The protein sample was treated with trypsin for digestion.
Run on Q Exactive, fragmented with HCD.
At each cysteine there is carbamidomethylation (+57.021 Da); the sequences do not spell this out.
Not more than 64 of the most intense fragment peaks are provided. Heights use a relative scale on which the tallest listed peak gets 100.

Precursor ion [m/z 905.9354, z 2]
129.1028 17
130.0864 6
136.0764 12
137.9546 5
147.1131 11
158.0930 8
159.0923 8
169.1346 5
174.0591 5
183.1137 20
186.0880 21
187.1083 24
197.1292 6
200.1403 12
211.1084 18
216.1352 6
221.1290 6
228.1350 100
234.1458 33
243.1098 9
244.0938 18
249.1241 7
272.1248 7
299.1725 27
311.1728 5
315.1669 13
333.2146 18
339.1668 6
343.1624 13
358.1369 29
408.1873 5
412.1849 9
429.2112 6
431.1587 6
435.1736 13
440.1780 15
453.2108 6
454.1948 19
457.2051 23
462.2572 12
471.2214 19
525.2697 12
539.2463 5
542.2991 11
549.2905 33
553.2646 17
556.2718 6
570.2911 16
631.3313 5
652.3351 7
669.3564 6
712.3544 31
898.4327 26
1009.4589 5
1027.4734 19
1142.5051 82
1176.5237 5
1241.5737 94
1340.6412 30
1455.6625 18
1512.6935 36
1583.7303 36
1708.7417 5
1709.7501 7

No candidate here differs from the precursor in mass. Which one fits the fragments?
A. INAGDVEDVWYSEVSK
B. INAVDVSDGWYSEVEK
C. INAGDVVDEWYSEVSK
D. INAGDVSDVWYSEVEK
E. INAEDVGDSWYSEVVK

C - INAGDVVDEWYSEVSK.

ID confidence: near certain, 98%
Annotated peaks: 129.10 (y1-18) | 130.09 (y1-17) | 136.08 (imm. Y) | 147.11 (y1) | 158.09 (NA-28 internal) | 159.09 (imm. W) | 186.09 (NA internal) | 187.11 (VS internal) | 200.14 (a2) | 211.11 (b2-17) | 216.14 (y2-18) | 228.14 (b2) | 234.15 (y2) | 243.11 (NAG internal) | 244.09 (AGD internal) | 272.12 (GDV internal) | 299.17 (b3) | 333.21 (y3) | 339.17 (b4-17) | 343.16 (AGDV internal) | 358.14 (NAGD internal) | 431.16 (DEW internal) | 453.21 (b5-18) | 454.19 (b5-17) | 462.26 (y4) | 471.22 (b5) | 542.30 (a6) | 549.29 (y5) | 553.26 (b6-17) | 570.29 (b6) | 652.34 (b7-17) | 669.36 (b7) | 712.35 (y6) | 898.43 (y7) | 1009.46 (y8-18) | 1027.47 (y8) | 1142.51 (y9) | 1241.57 (y10) | 1340.64 (y11) | 1455.66 (y12) | 1512.69 (y13) | 1583.73 (y14)